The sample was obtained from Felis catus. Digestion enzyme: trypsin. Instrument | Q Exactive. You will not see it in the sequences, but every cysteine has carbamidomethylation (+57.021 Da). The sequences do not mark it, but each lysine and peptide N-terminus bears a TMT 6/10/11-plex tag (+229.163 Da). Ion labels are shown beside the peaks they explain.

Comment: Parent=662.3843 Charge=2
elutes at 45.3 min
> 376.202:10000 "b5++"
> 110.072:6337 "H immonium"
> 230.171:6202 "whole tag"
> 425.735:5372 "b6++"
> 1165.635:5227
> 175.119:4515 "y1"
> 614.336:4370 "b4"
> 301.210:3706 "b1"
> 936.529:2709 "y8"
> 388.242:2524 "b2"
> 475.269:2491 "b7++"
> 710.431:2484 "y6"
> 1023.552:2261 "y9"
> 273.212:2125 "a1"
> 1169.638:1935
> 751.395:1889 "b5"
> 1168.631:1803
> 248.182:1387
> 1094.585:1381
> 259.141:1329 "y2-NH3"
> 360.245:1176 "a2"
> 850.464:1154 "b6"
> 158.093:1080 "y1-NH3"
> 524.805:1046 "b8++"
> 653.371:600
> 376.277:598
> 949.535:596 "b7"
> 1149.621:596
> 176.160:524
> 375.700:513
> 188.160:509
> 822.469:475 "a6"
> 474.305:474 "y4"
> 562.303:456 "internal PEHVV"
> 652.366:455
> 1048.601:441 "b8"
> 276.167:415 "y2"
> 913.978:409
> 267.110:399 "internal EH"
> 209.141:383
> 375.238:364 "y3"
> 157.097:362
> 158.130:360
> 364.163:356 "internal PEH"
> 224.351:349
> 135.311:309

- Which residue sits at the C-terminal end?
  It is arginine (R).

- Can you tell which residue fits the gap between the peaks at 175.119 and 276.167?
  The spacing comes out at 101.048. That corresponds to threonine (T), residue mass 101.048.

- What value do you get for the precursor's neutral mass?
  M = (m/z − 1.00728) × 2 = 1322.754 Da.

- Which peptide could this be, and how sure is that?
  1) ASPEHVVVTR, high, 99%

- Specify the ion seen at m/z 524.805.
  mz=524.805; ion=b8++; description=the first 8 residues (ASPEHVVV), charge 2+

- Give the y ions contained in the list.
  y1, y2, y3, y4, y6, y8 and y9.

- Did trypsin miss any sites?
  None.

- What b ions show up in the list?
  b1, b2, b4, b5, b6, b7 and b8.